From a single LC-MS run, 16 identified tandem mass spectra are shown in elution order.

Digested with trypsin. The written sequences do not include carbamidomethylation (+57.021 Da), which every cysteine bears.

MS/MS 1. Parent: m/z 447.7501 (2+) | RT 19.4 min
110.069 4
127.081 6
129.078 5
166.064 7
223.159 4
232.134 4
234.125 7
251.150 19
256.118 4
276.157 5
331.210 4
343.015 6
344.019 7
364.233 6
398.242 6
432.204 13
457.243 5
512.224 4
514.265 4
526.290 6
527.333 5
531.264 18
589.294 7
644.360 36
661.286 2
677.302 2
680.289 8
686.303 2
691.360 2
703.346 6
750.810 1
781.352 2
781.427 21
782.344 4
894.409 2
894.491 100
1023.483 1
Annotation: 432.204 (y3); 531.264 (y4); 644.360 (y5); 781.427 (y6); 251.150 (b2); 364.233 (b3); 223.159 (a2); 894.491 (p); 110.069 (imm H)
Candidate sequences:
- IHLVPCR [very strong]
Modified residues: only the fixed ones
Order not shown by the fragments: P5-R7

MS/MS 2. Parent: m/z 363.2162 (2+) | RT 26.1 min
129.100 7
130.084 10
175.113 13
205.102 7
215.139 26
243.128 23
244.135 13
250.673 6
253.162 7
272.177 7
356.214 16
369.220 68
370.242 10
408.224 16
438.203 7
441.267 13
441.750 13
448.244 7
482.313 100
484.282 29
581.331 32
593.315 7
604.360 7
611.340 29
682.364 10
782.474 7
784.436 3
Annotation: 175.113 (y1); 272.177 (y2); 369.220 (y3); 482.313 (y4); 244.135 (b3); 129.100 (a2)
Candidate sequences:
- GVSLPPR [very strong]
Modified residues: none
Order not shown by the fragments: G1-S3

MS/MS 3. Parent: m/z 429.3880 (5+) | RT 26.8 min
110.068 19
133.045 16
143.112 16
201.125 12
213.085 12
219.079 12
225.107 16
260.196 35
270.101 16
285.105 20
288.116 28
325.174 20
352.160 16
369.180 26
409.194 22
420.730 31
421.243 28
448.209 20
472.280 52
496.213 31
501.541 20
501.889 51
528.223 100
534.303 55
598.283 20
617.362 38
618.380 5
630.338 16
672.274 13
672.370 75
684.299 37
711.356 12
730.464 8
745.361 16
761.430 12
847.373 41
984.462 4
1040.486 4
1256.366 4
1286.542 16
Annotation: 684.299 (y5); 847.373 (y6); 984.462 (y7); 448.209 (y11³⁺); 501.541 (y12³⁺); 285.105 (b2); 528.223 (b5); 352.160 (y3-NH3); 133.045 (imm C(cam))
Candidate sequences:
- M(ox)HSVGICGSDVHYWEHGR [strong]
Modified residues: oxidation on M1
Order not shown by the fragments: M1-H2, S3-G5, G8-V11, W14-R18

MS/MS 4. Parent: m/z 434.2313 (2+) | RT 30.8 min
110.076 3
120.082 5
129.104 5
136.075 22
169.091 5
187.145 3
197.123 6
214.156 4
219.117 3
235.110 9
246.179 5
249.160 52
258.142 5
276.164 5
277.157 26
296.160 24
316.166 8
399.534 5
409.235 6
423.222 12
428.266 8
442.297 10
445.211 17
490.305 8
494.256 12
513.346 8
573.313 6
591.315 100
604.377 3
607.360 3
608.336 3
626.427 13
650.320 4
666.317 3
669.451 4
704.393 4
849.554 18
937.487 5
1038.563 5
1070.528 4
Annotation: 276.164 (y2); 423.222 (y3); 494.256 (y4); 591.315 (y5); 296.160 (y5²⁺); 704.393 (y6); 277.157 (b2); 129.104 (y1-H2O); 258.142 (y2-H2O); 573.313 (y5-H2O); 249.160 (a2); 316.166 (int PAF); 445.211 (int PAFE); 120.082 (imm F); 136.075 (imm Y)
Candidate sequences:
- YLPAFEK [very strong]
Modified residues: none
Order not shown by the fragments: E6-K7

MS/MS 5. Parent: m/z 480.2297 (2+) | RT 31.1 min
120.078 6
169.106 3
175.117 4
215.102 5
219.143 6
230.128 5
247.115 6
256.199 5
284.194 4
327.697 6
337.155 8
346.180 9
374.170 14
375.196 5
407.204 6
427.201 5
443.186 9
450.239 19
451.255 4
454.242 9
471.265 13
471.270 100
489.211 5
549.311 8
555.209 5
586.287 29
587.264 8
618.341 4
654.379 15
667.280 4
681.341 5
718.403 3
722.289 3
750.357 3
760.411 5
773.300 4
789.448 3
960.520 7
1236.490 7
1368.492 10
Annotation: 175.117 (y1); 471.270 (y4); 586.287 (y5); 374.170 (b3); 489.211 (b4); 454.242 (y4-NH3); 247.115 (a2); 346.180 (a3); 215.102 (int VD)
Candidate sequences:
- (pyro)-QYVDPAQR [strong]
Modified residues: cyclisation to pyroglutamate on the N-terminus
Order not shown by the fragments: Q1-V3, P5-Q7

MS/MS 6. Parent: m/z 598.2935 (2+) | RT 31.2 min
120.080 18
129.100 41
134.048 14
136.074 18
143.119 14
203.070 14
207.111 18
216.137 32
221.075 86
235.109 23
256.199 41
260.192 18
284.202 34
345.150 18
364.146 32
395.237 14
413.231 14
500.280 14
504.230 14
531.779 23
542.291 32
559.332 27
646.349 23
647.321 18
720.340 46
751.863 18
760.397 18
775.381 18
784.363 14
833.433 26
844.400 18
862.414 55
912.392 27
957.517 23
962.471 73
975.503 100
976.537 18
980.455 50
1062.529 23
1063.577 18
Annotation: 134.048 (y1); 221.075 (y2); 784.363 (y7); 980.455 (y9); 216.137 (b2); 559.332 (b5); 646.349 (b6); 775.381 (b7); 862.414 (b8); 975.503 (b9); 1062.529 (b10); 531.779 (b10²⁺); 203.070 (y2-H2O); 962.471 (y9-H2O); 395.237 (b4-NH3); 542.291 (b5-NH3); 844.400 (b8-H2O); 957.517 (b9-H2O); 207.111 (int FS-CO); 235.109 (int FS); 364.146 (int FSE); 120.080 (imm F)
Candidate sequences:
- SKPVFSESLSD [very strong]
Modified residues: none
Order not shown by the fragments: S1-K2, P3-V4

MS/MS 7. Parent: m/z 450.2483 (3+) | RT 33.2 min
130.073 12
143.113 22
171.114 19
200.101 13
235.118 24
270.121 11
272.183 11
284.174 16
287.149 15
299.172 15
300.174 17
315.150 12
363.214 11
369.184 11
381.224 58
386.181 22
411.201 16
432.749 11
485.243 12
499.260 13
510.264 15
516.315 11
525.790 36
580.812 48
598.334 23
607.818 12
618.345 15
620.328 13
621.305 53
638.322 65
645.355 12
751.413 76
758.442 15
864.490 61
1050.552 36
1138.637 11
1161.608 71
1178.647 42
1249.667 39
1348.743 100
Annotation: 284.174 (y2); 381.224 (y3); 510.264 (y4); 638.322 (y5); 751.413 (y6); 864.490 (y7); 432.749 (y7²⁺); 1050.552 (y8); 525.790 (y8²⁺); 1178.647 (y9); 1249.667 (y10); 171.114 (b2); 299.172 (b3); 485.243 (b4); 598.334 (b5); 363.214 (y3-H2O); 620.328 (y5-H2O); 621.305 (y5-NH3); 1161.608 (y9-NH3); 580.812 (y9-H2O²⁺); 143.113 (a2); 1348.743 (p); 200.101 (int AQ); 235.118 (int PH); 287.149 (int QW-CO); 300.174 (int WL); 315.150 (int QW); 386.181 (int AQW); 499.260 (int AQWL)
Candidate sequences:
- VAQWLIQEPHK [very strong]
Modified residues: none
Order not shown by the fragments: H10-K11

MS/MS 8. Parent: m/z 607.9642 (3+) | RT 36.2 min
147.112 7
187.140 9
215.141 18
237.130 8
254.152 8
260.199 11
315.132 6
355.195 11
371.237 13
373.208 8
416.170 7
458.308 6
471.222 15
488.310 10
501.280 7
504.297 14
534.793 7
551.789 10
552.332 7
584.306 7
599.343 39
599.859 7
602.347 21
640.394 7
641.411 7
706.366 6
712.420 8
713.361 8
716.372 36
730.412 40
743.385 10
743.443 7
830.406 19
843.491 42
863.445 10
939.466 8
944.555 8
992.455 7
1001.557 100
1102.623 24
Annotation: 371.237 (y3); 599.343 (y5); 743.385 (y7); 830.406 (y8); 504.297 (b4); 716.372 (b6); 863.445 (b7); 992.455 (b8); 471.222 (y9-H2O²⁺); 373.208 (b3-H2O); 584.306 (b5-NH3)
Candidate sequences:
- RAYLPDFESGSNNPVR [strong]
Modified residues: none
Order not shown by the fragments: R1-L4, P5-D6, G10-S11, P14-R16

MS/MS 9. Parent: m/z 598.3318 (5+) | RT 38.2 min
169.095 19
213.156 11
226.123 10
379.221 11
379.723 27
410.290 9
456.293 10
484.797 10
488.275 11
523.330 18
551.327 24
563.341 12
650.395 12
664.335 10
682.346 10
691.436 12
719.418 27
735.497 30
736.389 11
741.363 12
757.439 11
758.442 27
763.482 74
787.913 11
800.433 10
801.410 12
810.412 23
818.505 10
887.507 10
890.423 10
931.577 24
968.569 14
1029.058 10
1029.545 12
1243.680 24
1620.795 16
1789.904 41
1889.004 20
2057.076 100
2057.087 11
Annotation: 810.412 (y14²⁺); 1789.904 (y16); 1889.004 (y17); 2057.076 (y19); 1029.058 (y19²⁺); 213.156 (b2); 456.293 (b4); 650.395 (b6); 763.482 (b7); 931.577 (b9); 801.410 (y14-H2O²⁺); 735.497 (a7); 169.095 (int PA); 1029.545 (y19²⁺ isotope)
Candidate sequences:
- LVSRPPLPAPAVGIGTVHQQQHEDILSK [strong]
Modified residues: none
Order not shown by the fragments: L1-V2, S3-R4, P8-A9, P10-A11, G13-I14, G15-K28

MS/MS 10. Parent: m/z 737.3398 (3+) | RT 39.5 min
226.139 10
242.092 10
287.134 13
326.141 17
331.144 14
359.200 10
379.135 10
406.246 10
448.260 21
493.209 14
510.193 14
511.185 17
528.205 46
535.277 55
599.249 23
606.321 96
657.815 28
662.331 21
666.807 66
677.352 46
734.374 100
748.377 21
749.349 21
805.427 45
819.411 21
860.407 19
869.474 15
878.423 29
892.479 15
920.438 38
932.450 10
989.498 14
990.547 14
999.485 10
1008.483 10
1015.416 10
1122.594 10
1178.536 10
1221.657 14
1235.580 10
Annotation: 448.260 (y4); 535.277 (y5); 606.321 (y6); 677.352 (y7); 734.374 (y8); 805.427 (y9); 920.438 (y10); 1178.536 (y13); 1235.580 (y14); 666.807 (y15²⁺); 331.144 (b3); 662.331 (b6); 749.349 (b7); 878.423 (b8); 657.815 (y15-H2O²⁺); 860.407 (b8-H2O); 287.134 (int GAAS); 326.141 (int PGNG); 528.205 (int PGNGSD)
Candidate sequences:
- IGCFALSEPGNGSDAGAASTTAR [very strong]
Modified residues: only the fixed ones
Order not shown by the fragments: I1-C3, F4-L6, N11-S13, T20-R23

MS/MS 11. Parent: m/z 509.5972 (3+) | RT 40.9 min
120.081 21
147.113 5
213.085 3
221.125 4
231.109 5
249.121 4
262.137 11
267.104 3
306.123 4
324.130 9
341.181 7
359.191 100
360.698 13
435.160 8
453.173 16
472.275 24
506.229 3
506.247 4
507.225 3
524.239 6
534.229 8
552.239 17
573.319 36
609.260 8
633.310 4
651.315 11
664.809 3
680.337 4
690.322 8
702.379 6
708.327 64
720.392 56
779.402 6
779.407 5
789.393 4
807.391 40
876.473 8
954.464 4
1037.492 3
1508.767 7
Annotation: 147.113 (y1); 262.137 (y2); 359.191 (y3); 472.275 (y4); 573.319 (y5); 720.392 (y6); 360.698 (y6²⁺); 876.473 (y8); 324.130 (b3); 453.173 (b4); 552.239 (b5); 651.315 (b6); 708.327 (b7); 807.391 (b8); 954.464 (b9); 633.310 (b12²⁺); 341.181 (y3-H2O); 702.379 (y6-H2O); 306.123 (b3-H2O); 435.160 (b4-H2O); 534.229 (b5-H2O); 690.322 (b7-H2O); 789.393 (b8-H2O); 1037.492 (b10-H2O); 524.239 (a5); 680.337 (a7); 779.402 (a8); 213.085 (int PD); 221.125 (int FT-CO); 231.109 (int FT-H2O); 249.121 (int FT); 267.104 (int HE); 120.081 (imm F)
Candidate sequences:
- EGHEVVGVFTIPDK [very strong]
Modified residues: none
Order not shown by the fragments: E1-H3

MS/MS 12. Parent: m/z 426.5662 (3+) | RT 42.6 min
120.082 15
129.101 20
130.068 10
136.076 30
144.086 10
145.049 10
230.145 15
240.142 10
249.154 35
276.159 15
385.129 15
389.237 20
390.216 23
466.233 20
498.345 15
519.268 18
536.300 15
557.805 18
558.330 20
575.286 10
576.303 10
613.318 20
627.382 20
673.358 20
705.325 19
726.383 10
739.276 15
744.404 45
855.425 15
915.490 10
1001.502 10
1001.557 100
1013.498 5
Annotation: 276.159 (y2); 389.237 (y3); 536.300 (y4); 673.358 (y5); 744.404 (y6); 1001.557 (y9); 557.805 (y10²⁺); 129.101 (y1-H2O); 130.068 (y2-NH3²⁺); 519.268 (y4-NH3); 726.383 (y6-H2O); 249.154 (a2); 120.082 (imm F); 136.076 (imm Y)
Candidate sequences:
- YLSGIAHFLEK [very strong]
Modified residues: none
Order not shown by the fragments: S3-I5, E10-K11

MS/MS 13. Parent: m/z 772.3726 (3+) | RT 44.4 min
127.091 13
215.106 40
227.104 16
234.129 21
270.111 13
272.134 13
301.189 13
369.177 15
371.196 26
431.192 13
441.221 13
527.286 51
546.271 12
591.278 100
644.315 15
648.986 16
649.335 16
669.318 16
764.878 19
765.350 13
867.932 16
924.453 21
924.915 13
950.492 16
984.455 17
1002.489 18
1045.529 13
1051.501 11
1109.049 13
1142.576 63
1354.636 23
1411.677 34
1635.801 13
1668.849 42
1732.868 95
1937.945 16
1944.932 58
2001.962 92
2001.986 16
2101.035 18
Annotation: 591.278 (y5); 1635.801 (y14); 1732.868 (y15); 924.453 (y16²⁺); 1944.932 (y17); 2001.962 (y18); 2101.035 (y19); 215.106 (b2); 371.196 (b4); 1142.576 (b11); 301.189 (y3-CH4SO); 527.286 (y5-CH4SO); 1668.849 (y15-CH4SO); 1937.945 (y18-CH4SO); 227.104 (int PE); 270.111 (int GPD); 369.177 (int DVGP)
Candidate sequences:
- VDVGPDPSLVYRPDVDPEM(ox)AK [strong]
Modified residues: oxidation on M19
Order not shown by the fragments: V1-D2, S8-Y11, R12-D16, P17-K21

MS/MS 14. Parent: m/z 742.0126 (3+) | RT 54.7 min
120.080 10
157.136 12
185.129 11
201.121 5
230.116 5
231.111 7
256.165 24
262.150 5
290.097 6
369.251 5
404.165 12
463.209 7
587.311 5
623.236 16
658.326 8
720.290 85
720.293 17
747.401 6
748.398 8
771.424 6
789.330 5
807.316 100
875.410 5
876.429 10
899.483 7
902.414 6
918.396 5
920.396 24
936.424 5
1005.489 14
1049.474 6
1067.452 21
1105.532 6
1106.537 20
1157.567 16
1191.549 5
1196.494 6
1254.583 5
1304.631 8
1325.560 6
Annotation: 463.209 (y4); 623.236 (y5); 720.290 (y6); 807.316 (y7); 404.165 (y7²⁺); 920.396 (y8); 1196.494 (y10); 1325.560 (y11); 185.129 (b2); 256.165 (b3); 369.251 (b4); 771.424 (b8); 899.483 (b9); 1157.567 (b11); 1304.631 (b12); 902.414 (y8-H2O); 1049.474 (y9-H2O); 157.136 (a2); 201.121 (int IS); 290.097 (int SSD); 120.080 (imm F)
Candidate sequences:
- AIAISSDLQEEFISPCGACR [very strong]
Modified residues: only the fixed ones
Order not shown by the fragments: A1-I2, S5-L8, G17-R20

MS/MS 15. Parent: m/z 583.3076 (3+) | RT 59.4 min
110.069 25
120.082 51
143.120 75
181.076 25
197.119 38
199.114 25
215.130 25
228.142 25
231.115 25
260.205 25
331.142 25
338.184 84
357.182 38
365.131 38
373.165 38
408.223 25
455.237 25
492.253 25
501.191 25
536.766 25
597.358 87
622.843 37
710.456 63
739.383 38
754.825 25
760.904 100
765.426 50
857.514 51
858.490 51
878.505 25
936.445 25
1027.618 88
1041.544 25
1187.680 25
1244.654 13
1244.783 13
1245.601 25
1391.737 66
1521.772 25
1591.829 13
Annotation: 260.205 (y2); 597.358 (y5); 710.456 (y6); 857.514 (y7); 1027.618 (y9); 1187.680 (y10); 1244.654 (y11); 622.843 (y11²⁺); 1391.737 (y12); 760.904 (y13²⁺); 228.142 (b3); 357.182 (b4); 331.142 (int CGL); 338.184 (int ISH); 365.131 (int FGC); 110.069 (imm H); 120.082 (imm F)
Candidate sequences:
- GGLEFGCGLFISHLIK [very strong]
Modified residues: only the fixed ones
Order not shown by the fragments: G1-L3, G8-L9, S12-L14, I15-K16

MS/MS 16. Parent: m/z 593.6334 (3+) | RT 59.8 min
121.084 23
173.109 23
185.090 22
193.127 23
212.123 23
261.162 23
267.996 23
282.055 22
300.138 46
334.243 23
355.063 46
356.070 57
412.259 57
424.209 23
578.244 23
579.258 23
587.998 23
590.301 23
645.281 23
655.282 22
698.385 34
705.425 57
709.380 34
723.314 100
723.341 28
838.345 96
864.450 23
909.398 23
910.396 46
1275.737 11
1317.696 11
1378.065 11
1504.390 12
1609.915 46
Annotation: 261.162 (y2); 424.209 (y3); 723.341 (y6); 838.345 (y7); 909.398 (y8); 579.258 (y10²⁺); 412.259 (b4); 705.425 (b7-H2O)
Candidate sequences:
- QGLLPLTFADPSDYNK [strong]
Modified residues: none
Order not shown by the fragments: Q1-L4, P5-L6, T7-F8, P11-D13, N15-K16